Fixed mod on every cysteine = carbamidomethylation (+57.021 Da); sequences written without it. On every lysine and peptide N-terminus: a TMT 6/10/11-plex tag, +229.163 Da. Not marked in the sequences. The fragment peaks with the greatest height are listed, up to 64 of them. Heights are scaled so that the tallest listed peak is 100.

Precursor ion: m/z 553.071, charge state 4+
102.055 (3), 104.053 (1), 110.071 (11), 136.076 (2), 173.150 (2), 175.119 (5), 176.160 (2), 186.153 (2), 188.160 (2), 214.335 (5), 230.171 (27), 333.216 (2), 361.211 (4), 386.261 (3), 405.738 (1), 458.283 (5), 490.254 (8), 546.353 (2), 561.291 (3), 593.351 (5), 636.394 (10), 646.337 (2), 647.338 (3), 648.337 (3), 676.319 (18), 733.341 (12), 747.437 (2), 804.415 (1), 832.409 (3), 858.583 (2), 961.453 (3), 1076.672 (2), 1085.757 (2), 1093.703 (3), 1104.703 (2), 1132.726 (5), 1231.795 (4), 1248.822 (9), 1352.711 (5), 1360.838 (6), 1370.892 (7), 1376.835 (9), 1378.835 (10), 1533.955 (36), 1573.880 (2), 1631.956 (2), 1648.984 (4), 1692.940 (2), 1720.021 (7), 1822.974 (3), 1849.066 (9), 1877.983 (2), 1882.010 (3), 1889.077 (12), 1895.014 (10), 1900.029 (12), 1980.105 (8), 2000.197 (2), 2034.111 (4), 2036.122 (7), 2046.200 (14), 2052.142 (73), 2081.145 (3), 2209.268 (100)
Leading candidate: MEADGVEVKRPKY
Posterior probability: 99%
PTMs: only the fixed ones
Calculated mass: 2208.2545 Da
Cleavages seen: 8 of 12
Protein: Protein Red (IK, Q13123)
Organism: Homo sapiens
Neutral mass: 2208.255 Da
Residues whose order the peaks leave open: V8-R10, P11-Y13
Annotated peaks:
102.055 3 imm(E)
104.053 1 imm(M)
110.071 11 ?
136.076 2 imm(Y)
173.150 2 ?
175.119 5 ?
176.160 2 ?
186.153 2 ?
188.160 2 ?
214.335 5 ?
230.171 27 whole tag
333.216 2 a1
361.211 4 b1
386.261 3 ?
405.738 1 ?
458.283 5 ?
490.254 8 b2
546.353 2 ?
561.291 3 b3
593.351 5 ?
636.394 10 y3
646.337 2 ?
647.338 3 ?
648.337 3 ?
676.319 18 b4
733.341 12 b5
747.437 2 ?
804.415 1 a6
832.409 3 b6
858.583 2 ?
961.453 3 b7
1076.672 2 ?
1085.757 2 ?
1093.703 3 ?
1104.703 2 ?
1132.726 5 y5-NH3
1231.795 4 y6-NH3
1248.822 9 y6
1352.711 5 ?
1360.838 6 y7-NH3
1370.892 7 ?
1376.835 9 ?
1378.835 10 ?
1533.955 36 y9
1573.880 2 b10
1631.956 2 y10-NH3
1648.984 4 y10
1692.940 2 ?
1720.021 7 y11
1822.974 3 ?
1849.066 9 y12
1877.983 2 ?
1882.010 3 ?
1889.077 12 ?
1895.014 10 ?
1900.029 12 ?
1980.105 8 ?
2000.197 2 ?
2034.111 4 ?
2036.122 7 ?
2046.200 14 ?
2052.142 73 ?
2081.145 3 ?
2209.268 100 precursor

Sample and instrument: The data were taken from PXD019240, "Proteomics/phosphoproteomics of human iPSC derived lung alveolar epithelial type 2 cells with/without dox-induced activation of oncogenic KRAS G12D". Taxonomy: Homo sapiens. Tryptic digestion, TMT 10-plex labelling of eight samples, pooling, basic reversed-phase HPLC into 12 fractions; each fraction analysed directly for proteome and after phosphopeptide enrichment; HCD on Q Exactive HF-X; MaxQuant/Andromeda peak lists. Experimental condition: strain: iPSC line with NKX2-1 GFP and SFTPC tdTomato reporters; material: iPSC-derived alveolar epithelial type 2 cells; genotype: doxycycline-inducible KRAS G12D in AAVS1; extract: whole proteome; tmt mix: doxycycline vs vehicle. Protease used: trypsin. The mass spectrometer was Q Exactive HF-X. These are deconvoluted peaks, so an ion of higher charge, the precursor included, can appear at its 1+ m/z.